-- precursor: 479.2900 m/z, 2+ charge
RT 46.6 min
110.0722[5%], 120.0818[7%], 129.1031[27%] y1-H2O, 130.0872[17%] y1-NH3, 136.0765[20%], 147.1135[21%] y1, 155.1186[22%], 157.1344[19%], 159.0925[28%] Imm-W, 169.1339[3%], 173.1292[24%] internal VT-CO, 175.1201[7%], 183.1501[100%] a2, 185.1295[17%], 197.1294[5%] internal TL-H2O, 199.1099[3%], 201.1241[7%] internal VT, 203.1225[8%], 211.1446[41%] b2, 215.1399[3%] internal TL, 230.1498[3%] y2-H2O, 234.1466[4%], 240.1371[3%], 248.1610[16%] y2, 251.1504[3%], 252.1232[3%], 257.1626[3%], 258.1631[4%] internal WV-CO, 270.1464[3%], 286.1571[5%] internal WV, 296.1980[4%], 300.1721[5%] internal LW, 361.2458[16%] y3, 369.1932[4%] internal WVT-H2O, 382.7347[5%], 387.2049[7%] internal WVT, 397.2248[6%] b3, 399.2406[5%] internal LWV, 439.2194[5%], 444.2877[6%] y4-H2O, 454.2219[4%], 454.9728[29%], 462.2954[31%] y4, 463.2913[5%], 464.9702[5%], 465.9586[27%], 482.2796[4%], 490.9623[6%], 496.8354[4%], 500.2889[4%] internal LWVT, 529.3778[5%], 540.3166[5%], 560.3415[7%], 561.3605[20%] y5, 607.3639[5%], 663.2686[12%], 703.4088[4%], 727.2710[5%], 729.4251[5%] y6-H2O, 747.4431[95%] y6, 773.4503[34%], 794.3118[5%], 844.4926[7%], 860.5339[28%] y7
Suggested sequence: PLWVTLTK, 90%
Chemical formula: C47H76N10O11; Calculated mass: 956.5695 Da; Explained intensity: 63%; Backbone bonds with an ion: 7 of 7; Protein: Glycerophosphocholine cholinephosphodiesterase ENPP6 (ENPP6, Q6UWR7)

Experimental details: The analysed material came from Homo sapiens. The technique used to fragment the peptides was HCD.